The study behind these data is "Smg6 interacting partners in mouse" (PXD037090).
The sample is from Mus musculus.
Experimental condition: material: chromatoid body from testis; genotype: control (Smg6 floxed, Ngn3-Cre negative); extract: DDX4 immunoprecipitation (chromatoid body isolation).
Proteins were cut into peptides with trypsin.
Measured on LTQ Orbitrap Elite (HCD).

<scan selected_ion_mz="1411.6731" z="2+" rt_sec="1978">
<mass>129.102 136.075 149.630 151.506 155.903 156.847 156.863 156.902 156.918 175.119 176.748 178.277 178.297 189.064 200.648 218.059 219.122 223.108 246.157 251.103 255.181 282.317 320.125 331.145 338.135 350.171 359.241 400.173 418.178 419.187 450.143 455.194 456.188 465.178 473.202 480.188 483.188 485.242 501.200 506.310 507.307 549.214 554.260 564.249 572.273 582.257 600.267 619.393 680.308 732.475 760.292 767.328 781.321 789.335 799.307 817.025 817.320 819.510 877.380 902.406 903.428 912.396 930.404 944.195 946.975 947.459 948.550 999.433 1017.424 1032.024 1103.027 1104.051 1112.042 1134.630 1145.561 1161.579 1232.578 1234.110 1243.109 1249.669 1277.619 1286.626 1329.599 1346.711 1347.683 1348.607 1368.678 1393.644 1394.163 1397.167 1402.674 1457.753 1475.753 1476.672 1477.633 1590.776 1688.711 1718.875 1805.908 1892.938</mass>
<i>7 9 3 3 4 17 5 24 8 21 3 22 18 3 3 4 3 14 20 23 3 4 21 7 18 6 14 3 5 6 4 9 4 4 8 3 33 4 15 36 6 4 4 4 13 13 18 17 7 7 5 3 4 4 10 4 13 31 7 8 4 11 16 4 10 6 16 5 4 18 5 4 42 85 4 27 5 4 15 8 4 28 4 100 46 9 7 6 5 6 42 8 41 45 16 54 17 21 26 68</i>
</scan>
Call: SYSYVC(cam)GISSKDEPDWESLIFLAR - firm
PTMs: carbamidomethylation on C6 | Elemental formula: C127H188N30O41S | Matched intensity: 74% | Cleavages seen: 22 of 23 | From protein: GMP synthase [glutamine-hydrolyzing] (Gmps, Q3THK7) | Organism: Mus musculus | Precursor neutral mass: 2821.332 Da
Fragment matches: y11 = 1346.71, y9 = 1134.63, y16 = 1892.94, y13 = 1590.78, precursor-H2O 2+ = 1402.67, y19 2+ = 1112.04, y12 = 1475.75, y4 = 506.31, b4-H2O = 483.19, y7 = 819.51, y22 2+ = 1286.63, y20 2+ = 1161.58, y15 = 1805.91, b2 = 251.10, y1 = 175.12, b3-H2O = 320.13, y14 = 1718.88, y2 = 246.16, y18 2+ = 1032.02, b3 = 338.14, b5 = 600.27, b15 = 1688.71, y5 = 619.39, b8 = 930.40, y8 = 948.55, b4 = 501.20, y21 2+ = 1243.11, y3 = 359.24, a2 = 223.11, b7 = 817.32, a5 = 572.27, b5-H2O = 582.26, b8-H2O = 912.40, y16 2+ = 946.98, b7-H2O = 799.31, Y immonium = 136.08, y10 = 1249.67, y12-H2O = 1457.75, a8 = 902.41, a4 = 473.20, y6 = 732.48, C(cam)GI internal = 331.15, SYV internal = 350.17, b6 = 760.29, C(cam)GIS internal = 418.18, y19-H2O 2+ = 1103.03, b9-H2O = 999.43, y21-H2O 2+ = 1234.11, y22-H2O 2+ = 1277.62, C(cam)G internal = 218.06, YVC(cam)G internal = 480.19